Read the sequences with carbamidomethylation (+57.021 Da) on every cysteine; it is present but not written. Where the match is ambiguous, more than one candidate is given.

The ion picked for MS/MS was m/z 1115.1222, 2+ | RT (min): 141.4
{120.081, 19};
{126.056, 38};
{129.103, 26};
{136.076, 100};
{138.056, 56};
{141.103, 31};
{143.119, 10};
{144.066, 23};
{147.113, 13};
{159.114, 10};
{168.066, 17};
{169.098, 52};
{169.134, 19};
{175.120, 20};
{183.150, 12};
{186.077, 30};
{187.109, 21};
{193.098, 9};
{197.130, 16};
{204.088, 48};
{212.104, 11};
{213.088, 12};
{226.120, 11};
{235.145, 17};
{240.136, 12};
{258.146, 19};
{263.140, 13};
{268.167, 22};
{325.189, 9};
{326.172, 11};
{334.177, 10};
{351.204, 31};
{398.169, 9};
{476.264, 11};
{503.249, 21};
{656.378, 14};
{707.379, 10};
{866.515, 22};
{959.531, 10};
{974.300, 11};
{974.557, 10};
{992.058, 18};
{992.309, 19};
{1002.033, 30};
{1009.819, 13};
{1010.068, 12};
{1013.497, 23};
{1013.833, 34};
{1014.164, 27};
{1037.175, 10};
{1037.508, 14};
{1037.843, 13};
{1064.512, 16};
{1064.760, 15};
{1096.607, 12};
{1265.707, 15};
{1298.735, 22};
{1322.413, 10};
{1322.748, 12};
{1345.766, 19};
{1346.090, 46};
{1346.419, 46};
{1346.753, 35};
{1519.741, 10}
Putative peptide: IIPNKNEGTLTIIDTGIGMTK
Confidence in the match: 60%
Precursor neutral mass: 2228.230 Da
Interpreted peaks: y1-H2O at 129.103, y1 at 147.113, y7 at 707.379, y19^2 at 1002.033

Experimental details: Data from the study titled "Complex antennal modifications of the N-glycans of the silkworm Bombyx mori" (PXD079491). Sample species: Bombyx mori. Sample details: extract: HILIC glycopeptide enrichment, trypsin in-solution digest. The proteins had been digested by trypsin. Instrument: Q Exactive HF, HCD.